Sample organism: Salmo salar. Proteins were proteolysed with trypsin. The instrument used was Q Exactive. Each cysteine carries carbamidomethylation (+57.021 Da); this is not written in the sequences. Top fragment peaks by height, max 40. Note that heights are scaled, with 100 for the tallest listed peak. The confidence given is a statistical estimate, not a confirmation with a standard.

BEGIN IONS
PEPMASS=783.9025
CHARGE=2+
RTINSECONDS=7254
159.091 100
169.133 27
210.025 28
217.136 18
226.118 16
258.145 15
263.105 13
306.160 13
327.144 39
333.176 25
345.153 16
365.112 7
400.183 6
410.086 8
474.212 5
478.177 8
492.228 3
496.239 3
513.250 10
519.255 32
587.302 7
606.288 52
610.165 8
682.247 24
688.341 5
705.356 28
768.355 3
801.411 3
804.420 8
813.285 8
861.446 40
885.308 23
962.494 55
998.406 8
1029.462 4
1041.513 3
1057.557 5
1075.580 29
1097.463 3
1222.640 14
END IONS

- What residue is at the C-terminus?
  That is lysine (K).

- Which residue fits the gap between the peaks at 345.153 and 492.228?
  The gap equals 147.075 and corresponds to phenylalanine (F), which has a residue mass of 147.068.

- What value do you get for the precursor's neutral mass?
  1565.790 Da, where the mass equals 2 times (m/z − 1.00728).

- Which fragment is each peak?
  333.176  y_3 +GEK
519.255  y_4 +W
606.288  y_5 +S
705.356  y_6 +V
804.420  y_7 +V
861.446  y_8 +G
962.494  y_9 +T
1075.580  y_10 +L
1222.640  y_11 +F
345.153  b_3 +GTW
492.228  b_4 +F
258.145  y_2-H2O
1057.557  y_10-H2O
327.144  b_3-H2O
474.212  b_4-H2O
587.302  b_5-H2O
688.341  b_6-H2O
159.091  imm. W

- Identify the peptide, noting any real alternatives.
    GTWFLTGVVSWGEK, probability 99%

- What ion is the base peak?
  The annotation at m/z 159.091 is imm. W, which stands for the immonium ion of tryptophan.

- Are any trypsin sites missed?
  Zero missed sites.

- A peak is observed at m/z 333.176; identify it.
  Ion: y_3. m/z: 333.176. Corresponds to the last 3 residues (GEK), charge 1+.

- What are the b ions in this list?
  b3 and b4.